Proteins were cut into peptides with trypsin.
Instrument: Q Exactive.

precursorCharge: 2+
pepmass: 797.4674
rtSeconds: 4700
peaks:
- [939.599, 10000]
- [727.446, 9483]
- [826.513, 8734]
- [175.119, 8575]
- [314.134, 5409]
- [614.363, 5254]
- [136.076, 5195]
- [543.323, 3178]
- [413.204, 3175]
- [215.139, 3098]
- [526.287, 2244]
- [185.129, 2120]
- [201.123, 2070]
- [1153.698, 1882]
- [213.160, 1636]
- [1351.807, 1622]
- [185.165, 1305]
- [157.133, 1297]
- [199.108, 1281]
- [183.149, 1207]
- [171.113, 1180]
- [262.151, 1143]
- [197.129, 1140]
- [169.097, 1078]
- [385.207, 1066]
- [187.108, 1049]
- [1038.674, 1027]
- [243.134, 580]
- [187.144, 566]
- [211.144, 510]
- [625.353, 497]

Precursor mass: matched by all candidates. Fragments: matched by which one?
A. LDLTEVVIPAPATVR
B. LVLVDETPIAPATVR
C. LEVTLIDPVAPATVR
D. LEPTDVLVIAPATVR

Result: D, LEPTDVLVIAPATVR. Counting the matched b and y ions gives 3 for A, 5 for B, 5 for C and 10 for D.

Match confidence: 0.99
Assignments:
  157.133 int. IA-CO
  169.097 int. AP
  171.113 int. PT-CO
  175.119 y1+
  185.129 int. IA
  185.165 int. VL-CO
  199.108 int. PT
  201.123 int. TV
  213.160 int. VL
  215.139 a2+
  243.134 b2+
  314.134 int. PTD
  413.204 int. PTDV
  526.287 int. PTDVL
  543.323 y5+
  614.363 y6+
  625.353 int. PTDVLV
  727.446 y7+
  826.513 y8+
  939.599 y9+
  1038.674 y10+
  1153.698 y11+
  1351.807 y13+